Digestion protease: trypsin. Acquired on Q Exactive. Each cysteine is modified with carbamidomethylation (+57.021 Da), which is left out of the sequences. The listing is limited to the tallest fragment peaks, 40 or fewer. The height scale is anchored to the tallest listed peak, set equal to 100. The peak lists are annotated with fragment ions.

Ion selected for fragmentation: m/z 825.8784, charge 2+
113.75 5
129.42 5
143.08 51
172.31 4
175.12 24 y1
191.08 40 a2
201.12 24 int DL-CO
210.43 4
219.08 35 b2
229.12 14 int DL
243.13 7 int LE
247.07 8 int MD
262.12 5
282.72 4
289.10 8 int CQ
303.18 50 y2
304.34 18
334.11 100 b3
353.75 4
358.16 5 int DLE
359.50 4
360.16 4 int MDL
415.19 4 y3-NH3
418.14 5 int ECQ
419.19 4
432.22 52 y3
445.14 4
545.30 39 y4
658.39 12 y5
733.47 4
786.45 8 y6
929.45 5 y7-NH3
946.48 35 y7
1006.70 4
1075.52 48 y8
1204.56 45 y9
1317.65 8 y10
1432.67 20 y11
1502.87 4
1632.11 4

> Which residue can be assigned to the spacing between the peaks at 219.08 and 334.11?
The step is 115.03; aspartate (D) has residue mass 115.03 and matches it.

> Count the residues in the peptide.
The peptide is 13 residues long.

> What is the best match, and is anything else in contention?
  SMDLEECQIIEQR (prob. 99%)